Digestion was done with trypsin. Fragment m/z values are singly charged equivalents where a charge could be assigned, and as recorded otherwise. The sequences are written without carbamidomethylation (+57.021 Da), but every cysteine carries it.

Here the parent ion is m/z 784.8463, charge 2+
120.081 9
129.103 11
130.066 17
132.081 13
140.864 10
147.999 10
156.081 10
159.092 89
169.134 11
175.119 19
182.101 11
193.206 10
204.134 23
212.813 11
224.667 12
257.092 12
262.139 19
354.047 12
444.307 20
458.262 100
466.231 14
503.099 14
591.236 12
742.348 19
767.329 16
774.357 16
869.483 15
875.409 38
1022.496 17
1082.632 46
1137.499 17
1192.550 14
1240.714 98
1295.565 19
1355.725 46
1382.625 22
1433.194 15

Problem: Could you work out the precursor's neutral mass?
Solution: 1567.678 Da, the result of (m/z minus 1.00728) times 2.

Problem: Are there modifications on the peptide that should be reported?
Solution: No modification to report.

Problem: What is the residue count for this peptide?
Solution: Peptide length = 14 residues.

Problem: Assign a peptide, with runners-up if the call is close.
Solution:
#1 WSGTDFTSNDPVDK, 99%

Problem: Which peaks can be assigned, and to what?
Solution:
120.08 immonium F
129.10 y1-H2O+
159.09 immonium W
262.14 y2+
458.26 y4+
774.36 y7+
875.41 y8+
1022.50 y9+
1137.50 y10+
1295.57 y12+
1382.63 y13+

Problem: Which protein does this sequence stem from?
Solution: E3 SUMO-protein ligase RanBP2-like (LOC113492734, A0A7E5VD10, Trichoplusia ni), residues 2869 to 2882.

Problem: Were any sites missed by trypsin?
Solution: It has none.

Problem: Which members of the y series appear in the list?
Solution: y2, y4, y7, y8, y9, y10, y12 and y13.

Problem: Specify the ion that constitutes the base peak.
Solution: m/z 458.262 represents y4+, namely the last 4 residues (PVDK), charge 1+.